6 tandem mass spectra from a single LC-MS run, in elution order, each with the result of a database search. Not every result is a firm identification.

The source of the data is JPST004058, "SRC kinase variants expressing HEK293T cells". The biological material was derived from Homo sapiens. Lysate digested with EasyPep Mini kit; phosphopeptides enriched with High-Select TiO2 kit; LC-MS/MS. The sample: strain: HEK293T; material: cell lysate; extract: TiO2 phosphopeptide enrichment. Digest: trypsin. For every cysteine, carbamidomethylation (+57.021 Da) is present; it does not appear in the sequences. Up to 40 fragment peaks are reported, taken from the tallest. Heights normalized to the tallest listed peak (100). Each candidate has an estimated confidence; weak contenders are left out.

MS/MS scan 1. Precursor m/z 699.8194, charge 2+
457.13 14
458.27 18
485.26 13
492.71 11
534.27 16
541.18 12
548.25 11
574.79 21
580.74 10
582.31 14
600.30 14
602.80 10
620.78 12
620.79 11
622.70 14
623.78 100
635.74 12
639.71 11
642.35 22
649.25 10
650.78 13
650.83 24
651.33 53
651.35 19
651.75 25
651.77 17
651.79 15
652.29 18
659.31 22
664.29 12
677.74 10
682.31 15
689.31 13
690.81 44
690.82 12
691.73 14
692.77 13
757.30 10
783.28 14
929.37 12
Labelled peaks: y4 458.27; y6 +PS 642.35; y11++ 620.78; y12++ +S 664.29; b7-H3PO4 659.31; parent-H3PO4++ 650.83; parent-H2O++ 690.81
Call: ASSSKES[Phospho]PSPSVR - 0.75; else ASSS[Phospho]KESPSPSVR - 0.05
Localization is not certain.
Protein match: Coiled-coil and C2 domain-containing protein 1B (CC2D1B, Q5T0F9) | Protein's organism: Homo sapiens

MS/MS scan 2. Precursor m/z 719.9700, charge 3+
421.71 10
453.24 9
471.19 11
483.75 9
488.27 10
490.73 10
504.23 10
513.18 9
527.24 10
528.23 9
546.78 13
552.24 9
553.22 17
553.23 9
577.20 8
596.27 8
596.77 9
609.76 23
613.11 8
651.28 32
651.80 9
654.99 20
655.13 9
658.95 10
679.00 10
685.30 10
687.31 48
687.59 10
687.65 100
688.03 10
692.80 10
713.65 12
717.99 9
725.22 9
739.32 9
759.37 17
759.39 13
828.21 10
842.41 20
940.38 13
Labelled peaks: y7 759.37; y8 +T[Phospho] 940.38; y9++ +L 527.24; b11++ 609.76; y8-H3PO4 842.41; y8-H3PO4++ 421.71; b10-H3PO4++ 504.23; b12-H3PO4++ 651.28; parent-H3PO4+++ 687.31
Call: S[Phospho]PPREGSQGELT[Phospho]PANSQSR - 0.50; else SPPREGS[Phospho]QGELT[Phospho]PANSQSR - 0.10
Localization is not certain.

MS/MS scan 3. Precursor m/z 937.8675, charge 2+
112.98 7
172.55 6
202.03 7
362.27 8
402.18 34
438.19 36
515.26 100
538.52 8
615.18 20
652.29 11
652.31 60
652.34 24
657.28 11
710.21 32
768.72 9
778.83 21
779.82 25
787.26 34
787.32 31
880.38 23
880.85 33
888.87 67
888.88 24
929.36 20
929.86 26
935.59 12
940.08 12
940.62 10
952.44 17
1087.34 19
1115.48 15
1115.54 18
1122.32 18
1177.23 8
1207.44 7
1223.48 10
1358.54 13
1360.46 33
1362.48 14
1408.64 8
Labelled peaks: y4 515.26; y5 +H 652.31; y7 +YH 952.44; y8 +Y 1115.48; y9 +Y[Phospho] 1358.54; y11++ +QS 787.32; b9 1360.46; a3 402.18; parent-H3PO4++ 888.88; parent-NH3++ 929.36; int(YHH) 438.19; parent-NH3++ M+1 929.86
Call: DWQSY[Phospho]YYHHPQDR - 0.75; else DWQSYY[Phospho]YHHPQDR - 0.20
Localization is not certain.
Protein match: Heterogeneous nuclear ribonucleoprotein U-like protein 2 (HNRNPUL2, Q1KMD3) | Protein's organism: Homo sapiens

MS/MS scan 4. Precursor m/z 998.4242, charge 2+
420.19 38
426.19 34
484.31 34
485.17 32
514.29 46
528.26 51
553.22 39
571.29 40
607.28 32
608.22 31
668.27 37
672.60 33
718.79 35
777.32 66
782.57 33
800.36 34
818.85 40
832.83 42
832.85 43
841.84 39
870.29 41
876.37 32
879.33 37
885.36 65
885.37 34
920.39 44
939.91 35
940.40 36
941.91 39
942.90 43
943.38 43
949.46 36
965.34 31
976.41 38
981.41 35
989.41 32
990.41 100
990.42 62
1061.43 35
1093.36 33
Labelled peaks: b8 800.36; y14-NH3++ 832.83; b4-H2O 426.19; parent-H2O++ 989.41
Call: NLSEGNNANYT[Phospho]EYVATR - 0.30; else NLSEGNNANYTEYVAT[Phospho]R - 0.20; else NLSEGNNANY[Phospho]TEYVATR - 0.05
Localization is not certain.

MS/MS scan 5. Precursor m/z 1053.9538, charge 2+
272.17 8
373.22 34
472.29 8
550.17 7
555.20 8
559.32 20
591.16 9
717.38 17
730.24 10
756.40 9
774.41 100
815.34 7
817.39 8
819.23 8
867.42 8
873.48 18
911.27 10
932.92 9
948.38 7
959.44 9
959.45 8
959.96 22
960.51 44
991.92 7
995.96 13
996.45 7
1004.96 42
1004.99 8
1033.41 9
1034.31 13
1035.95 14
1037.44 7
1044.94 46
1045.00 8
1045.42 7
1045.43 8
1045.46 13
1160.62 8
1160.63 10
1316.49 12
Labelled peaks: y2 +PR 272.17; y3 +T 373.22; y4 +V 472.29; y5 +S 559.32; y7 +GT 717.38; y8 +G 774.41; y9 +V 873.48; y10 +S 960.51; y12 +SL 1160.63; b9 1034.31; y8-H2O 756.40; y17-H3PO4++ 867.42; parent-H3PO4++ 1004.96; parent-H2O++ 1044.94; parent-NH3++ 1045.43
Call: TSSTCS[Phospho]NESLSVGGTSVTPR - 0.40; else TSST[Phospho]CSNESLSVGGTSVTPR - 0.15; else TS[Phospho]STCSNESLSVGGTSVTPR - 0.15; else TSS[Phospho]TCSNESLSVGGTSVTPR - 0.15
Localization is not certain.
Protein match: TBC1 domain family member 4 (TBC1D4, O60343) | Protein's organism: Homo sapiens

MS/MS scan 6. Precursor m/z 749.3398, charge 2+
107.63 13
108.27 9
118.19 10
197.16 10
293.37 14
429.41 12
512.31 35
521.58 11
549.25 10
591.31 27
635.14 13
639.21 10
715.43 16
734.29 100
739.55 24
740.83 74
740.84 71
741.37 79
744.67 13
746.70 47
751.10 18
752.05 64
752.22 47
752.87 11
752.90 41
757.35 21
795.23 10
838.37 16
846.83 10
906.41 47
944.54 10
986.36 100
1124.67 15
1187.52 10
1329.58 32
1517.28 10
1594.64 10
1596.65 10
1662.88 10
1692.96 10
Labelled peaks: y5 734.29; y7 +DH 986.36; b5 512.31; parent-NH3++ 740.83
Call: IGIDIDHTQSY[Phospho]R - 0.60